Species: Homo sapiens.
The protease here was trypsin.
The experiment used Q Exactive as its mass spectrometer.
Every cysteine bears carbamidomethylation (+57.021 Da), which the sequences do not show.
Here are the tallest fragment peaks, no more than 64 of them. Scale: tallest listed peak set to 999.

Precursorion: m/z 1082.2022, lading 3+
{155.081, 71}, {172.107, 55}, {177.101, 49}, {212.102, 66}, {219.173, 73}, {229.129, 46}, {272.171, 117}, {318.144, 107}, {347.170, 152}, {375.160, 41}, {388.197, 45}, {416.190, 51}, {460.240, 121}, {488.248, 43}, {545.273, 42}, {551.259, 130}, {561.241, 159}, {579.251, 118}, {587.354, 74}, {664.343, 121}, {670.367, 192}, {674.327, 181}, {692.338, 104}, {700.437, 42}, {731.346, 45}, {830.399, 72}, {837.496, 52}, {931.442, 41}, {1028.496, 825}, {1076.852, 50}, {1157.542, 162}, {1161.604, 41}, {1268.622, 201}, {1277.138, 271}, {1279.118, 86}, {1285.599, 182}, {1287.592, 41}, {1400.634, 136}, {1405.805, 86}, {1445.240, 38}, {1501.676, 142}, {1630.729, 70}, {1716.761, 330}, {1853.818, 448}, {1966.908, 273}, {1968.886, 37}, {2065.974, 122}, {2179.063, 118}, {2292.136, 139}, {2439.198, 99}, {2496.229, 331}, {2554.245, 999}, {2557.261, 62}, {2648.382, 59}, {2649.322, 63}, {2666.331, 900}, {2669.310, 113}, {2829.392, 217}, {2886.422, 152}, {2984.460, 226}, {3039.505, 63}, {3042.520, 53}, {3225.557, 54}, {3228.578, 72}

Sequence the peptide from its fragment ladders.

The precursor at m/z 1082.2022, charge 3+, has a neutral mass of 3243.585 Da.

Series: y; read from: C-terminus; start: water plus a proton (19.018):
y2 272.171: +253.153 = maybe P + R; order not shown
y(n) 670.367: +398.196 = an unresolved gap
y(n) 830.399: +160.032 = C(+57.02)
y(n) 931.442: +101.043 = T
y(n) 1028.496: +97.054 = P
y(n) 1157.542: +129.046 = E
y(n) 1285.599: +128.057 = Q
y(n) 1400.634: +115.035 = D
y(n) 1501.676: +101.042 = T
y(n) 1716.761: +215.085 = maybe N + T, or Q + S; order not shown
y(n) 1853.818: +137.057 = H
y(n) 1966.908: +113.090 = L/I
y(n) 2065.974: +99.066 = V
y(n) 2179.063: +113.089 = L/I
y(n) 2292.136: +113.073 = L/I
y(n) 2439.198: +147.062 = F
y(n) 2496.229: +57.031 = G
y(n) 2666.331: +170.102 = maybe A + V, or G + L/I; order not shown
y(n) 2829.392: +163.061 = Y
y(n) 2886.422: +57.030 = G
From the last y ion up to MH+: 358.17 = an unresolved gap

b ions: N-terminus first, starting mass one proton (1.007):
b(n) 416.190: +415.183 = an unresolved gap
b(n) 579.251: +163.061 = Y
b(n) 692.338: +113.087 = L/I

Joining the ladders at b 692.338 and y 2496.229: 57.03 = G

These singly charged ions give only part of the sequence: <358.17>GYLGGFLLVLH<215.085>TDQEPTC<398.196><253.153>. I and L are not distinguished.

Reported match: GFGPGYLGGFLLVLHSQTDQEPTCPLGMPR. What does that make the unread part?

358.17: GFGP, 358.164 by calculation
215.085: SQ, 215.091 by calculation
398.196: PLGM, 398.199 by calculation
253.153: PR, 253.154 by calculation
The peptide's calculated mass is 3243.585 Da.

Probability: 0.99
Fragment ions:
- y24, 2666.33
- y9, 1028.50
- y16, 1853.82
- y22, 2496.23
- y15, 1716.76
- y17, 1966.91
- y23 2+, 1277.14
- y25, 2829.39
- y23-NH3 2+, 1268.62
- y6, 670.37
- y11, 1285.60
- b7-H2O, 674.33
- y10, 1157.54
- b6-H2O, 561.24
- y26, 2886.42
- y13, 1501.68
- y20, 2292.14
- y12, 1400.63
- a6, 551.26
- y18, 2065.97
- a7, 664.34
- y19, 2179.06
- b6, 579.25
- y2, 272.17
- int PGY, 318.14
- b7, 692.34
- y21, 2439.20
- b24-H2O 2+, 1279.12
- y7, 830.40
- int GP, 155.08
- int GPG, 212.10
- y24-NH3, 2649.32
- b5, 416.19
- a2, 177.10
- a5, 388.20
- b8-H2O, 731.35
- int PGYLG, 488.25
- int PGYLGG, 545.27
- b12-H2O, 1161.60
- y8, 931.44